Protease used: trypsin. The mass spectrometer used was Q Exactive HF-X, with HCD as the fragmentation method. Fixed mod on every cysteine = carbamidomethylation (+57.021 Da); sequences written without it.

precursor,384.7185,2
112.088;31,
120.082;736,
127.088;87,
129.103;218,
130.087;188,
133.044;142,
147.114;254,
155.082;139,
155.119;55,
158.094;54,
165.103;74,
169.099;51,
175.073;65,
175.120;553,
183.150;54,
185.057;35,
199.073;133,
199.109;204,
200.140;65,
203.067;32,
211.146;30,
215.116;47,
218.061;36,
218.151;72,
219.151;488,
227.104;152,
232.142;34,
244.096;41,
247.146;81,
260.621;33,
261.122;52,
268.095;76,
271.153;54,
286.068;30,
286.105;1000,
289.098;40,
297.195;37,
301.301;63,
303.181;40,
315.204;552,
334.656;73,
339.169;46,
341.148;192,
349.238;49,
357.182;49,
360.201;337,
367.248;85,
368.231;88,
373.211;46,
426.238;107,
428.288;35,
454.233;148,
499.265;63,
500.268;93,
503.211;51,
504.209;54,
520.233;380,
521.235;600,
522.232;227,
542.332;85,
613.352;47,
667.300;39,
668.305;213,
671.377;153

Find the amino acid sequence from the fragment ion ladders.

The precursor, m/z 384.7185 with charge state 2+, has neutral mass 767.422 Da.

Here is the y series, read from the C-terminus and starting from water plus a proton (19.018):
y1 147.114: +128.096 = K
y2 218.151: +71.037 = A
y3 315.204: +97.053 = P
y4 428.288: +113.084 = L/I
y5 542.332: +114.044 = N
y6 671.377: +129.045 = E
How far from the last y ion to MH+? 97.05 = P

b ladder from the N-terminus, baseline proton = 1.007:
b2 227.104: +226.097 = a gap, perhaps E + P
b3 341.148: +114.044 = N
b4 454.233: +113.085 = L/I
Last b ion to MH+ minus water: 296.19 = an unread stretch

Calculated mass 767.418 Da; matched peptide PENIPAK. Telling L from I takes more than these masses.

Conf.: firm
Interpreted peaks: y_1-H2O = 129.103, y_1-NH3 = 130.087, y_1 = 147.114, a_2 = 199.109, y_2-H2O = 200.140, y_2 = 218.151, b_2 = 227.104, y_3-H2O = 297.195, y_3 = 315.204, internal ENI-H2O = 339.169, b_3 = 341.148, internal ENI = 357.182, a_4 = 426.238, y_4 = 428.288, b_4 = 454.233, y_5 = 542.332, y_6 = 671.377